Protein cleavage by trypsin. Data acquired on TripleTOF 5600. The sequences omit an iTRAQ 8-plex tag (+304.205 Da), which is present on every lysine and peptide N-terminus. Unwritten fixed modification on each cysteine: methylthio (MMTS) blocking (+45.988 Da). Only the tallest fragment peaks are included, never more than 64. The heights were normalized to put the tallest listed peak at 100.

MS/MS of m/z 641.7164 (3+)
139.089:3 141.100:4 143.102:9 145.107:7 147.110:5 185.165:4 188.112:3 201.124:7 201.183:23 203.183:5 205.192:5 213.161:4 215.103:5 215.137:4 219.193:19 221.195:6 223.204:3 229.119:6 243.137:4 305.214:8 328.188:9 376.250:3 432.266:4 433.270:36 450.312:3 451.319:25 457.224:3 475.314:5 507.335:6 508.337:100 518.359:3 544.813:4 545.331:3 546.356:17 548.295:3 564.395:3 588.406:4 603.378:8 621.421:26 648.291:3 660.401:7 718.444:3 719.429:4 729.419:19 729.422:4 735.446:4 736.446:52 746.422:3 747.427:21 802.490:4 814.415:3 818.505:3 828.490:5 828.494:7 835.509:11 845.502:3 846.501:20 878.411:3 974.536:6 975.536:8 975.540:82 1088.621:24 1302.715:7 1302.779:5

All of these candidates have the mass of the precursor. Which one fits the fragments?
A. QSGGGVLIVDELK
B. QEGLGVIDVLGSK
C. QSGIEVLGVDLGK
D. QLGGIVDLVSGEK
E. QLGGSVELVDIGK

E, peptide QLGGSVELVDIGK. Per candidate, the matched b and y ions number 3 for A, 2 for B, 8 for C, 5 for D and 14 for E.

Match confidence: confident, 99%
Explained peaks:
508.337	y2
975.540	b7
736.446	y4
433.270	b1
621.421	y3
451.319	y1
1088.621	b8
747.427	b5
846.501	b6
729.419	b5-H2O
546.356	b2
835.509	y5
328.188	internal-LVD
305.214	tag ion
603.378	b3
201.124	internal-VE-CO
660.401	b4
1302.715	b10
229.119	internal-VE
828.490	b6-H2O
215.103	internal-VD
213.161	internal-LV
185.165	internal-LV-CO
719.429	y4-NH3
818.505	y5-NH3
518.359	a2
457.224	internal-ELVD
718.444	y4-H2O